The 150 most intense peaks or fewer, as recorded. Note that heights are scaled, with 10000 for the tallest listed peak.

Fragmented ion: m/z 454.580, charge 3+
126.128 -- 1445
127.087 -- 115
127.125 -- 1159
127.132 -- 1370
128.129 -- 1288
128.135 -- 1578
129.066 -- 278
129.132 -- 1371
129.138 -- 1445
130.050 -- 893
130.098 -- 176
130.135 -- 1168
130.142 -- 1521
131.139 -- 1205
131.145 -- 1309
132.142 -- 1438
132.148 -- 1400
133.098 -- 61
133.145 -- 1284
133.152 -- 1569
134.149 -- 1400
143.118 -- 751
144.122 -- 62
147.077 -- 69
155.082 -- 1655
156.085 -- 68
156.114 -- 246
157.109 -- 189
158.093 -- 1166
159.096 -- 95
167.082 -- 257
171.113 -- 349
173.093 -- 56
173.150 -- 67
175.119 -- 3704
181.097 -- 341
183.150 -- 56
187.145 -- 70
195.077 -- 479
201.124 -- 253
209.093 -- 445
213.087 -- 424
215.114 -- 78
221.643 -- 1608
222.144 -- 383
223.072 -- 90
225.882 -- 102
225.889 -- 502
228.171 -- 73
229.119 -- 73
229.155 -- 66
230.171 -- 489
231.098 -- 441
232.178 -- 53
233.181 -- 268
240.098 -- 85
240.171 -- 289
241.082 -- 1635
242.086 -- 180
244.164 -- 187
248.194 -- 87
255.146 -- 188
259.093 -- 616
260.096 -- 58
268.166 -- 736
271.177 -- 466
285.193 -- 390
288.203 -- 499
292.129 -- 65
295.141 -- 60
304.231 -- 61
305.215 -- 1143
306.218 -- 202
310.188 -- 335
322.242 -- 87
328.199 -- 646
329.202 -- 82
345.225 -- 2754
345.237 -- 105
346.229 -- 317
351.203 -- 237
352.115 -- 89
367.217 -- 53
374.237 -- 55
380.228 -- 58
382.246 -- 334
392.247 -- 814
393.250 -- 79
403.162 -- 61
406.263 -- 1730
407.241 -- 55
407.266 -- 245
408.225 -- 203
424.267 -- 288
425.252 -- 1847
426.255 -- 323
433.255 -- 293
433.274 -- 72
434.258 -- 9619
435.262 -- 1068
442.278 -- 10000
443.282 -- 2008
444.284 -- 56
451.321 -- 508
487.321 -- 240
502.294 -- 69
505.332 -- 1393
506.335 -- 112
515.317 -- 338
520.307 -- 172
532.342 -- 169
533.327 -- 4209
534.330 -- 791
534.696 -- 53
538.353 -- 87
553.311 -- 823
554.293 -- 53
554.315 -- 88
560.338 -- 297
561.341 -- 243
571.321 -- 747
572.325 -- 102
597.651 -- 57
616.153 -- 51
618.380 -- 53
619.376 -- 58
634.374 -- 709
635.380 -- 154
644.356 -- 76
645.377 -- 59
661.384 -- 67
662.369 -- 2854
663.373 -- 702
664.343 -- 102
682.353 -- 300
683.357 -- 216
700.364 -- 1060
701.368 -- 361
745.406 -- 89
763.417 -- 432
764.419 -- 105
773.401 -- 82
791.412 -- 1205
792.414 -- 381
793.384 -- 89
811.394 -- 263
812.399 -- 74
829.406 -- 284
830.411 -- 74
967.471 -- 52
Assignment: (+304.21)-EVEEEPGLR - very strong
Calculated mass: 1360.7159 Da; Bond coverage: 8 of 8; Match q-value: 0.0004; Organism: Rattus norvegicus; Neutral mass: 1360.718 Da; Order not fixed by the main ion series: none
Ions assigned: reporter 126.128, internal-PG-28 127.087, reporter 127.125, reporter 127.132, reporter 128.129, reporter 128.135, reporter 129.132, reporter 129.138, reporter 130.135, reporter 130.142, reporter 131.139, reporter 131.145, reporter 132.142, reporter 132.148, reporter 133.145, reporter 133.152, reporter 134.149, internal-GL-28 143.118, internal-GL-28 13C 144.122, internal-PG 155.082, internal-PG 13C 156.085, y1-18 157.109, y1-17 158.093, y1-17 13C 159.096, internal-GL 171.113, y1 175.119, internal-VE-28 201.124, y4(2+) 221.643, y4(2+) 13C 222.144, internal-VE 229.119, internal-EE-28 231.098, internal-EE-18 241.082, internal-EE-18 13C 242.086, internal-EE 259.093, internal-EE 13C 260.096, internal-PGL 268.166, y2-17 271.177, y2 288.203, tag ion 305.215, tag ion 13C 306.218, y3-17 328.199, y3-17 13C 329.202, y3 345.225, y3 13C 346.229, a1 406.263, a1 13C 407.266, y4-18 424.267, y4-17 425.252, y4-17 13C 426.255, b1 434.258, b1 13C 435.262, y4 442.278, y4 13C 443.282, y4 13C2 444.284, a2 505.332, a2 13C 506.335, b2-18 515.317, b2 533.327, b2 13C 534.330, y5-18 553.311, y5-17 554.293, y5-18 13C 554.315, y5 571.321, y5 13C 572.325, a3 634.374, a3 13C 635.380, b3-18 644.356, b3 662.369, b3 13C 663.373, y6-18 682.353, y6-18 13C 683.357, y6 700.364, y6 13C 701.368, a4 763.417, a4 13C 764.419, b4-18 773.401, b4 791.412, b4 13C 792.414, y7-18 811.394, y7-18 13C 812.399, y7 829.406, y7 13C 830.411

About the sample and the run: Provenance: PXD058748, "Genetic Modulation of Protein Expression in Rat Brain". The specimen is from Rattus norvegicus. Digested with trypsin. The instrument in this experiment was Orbitrap Fusion; ions were fragmented by HCD.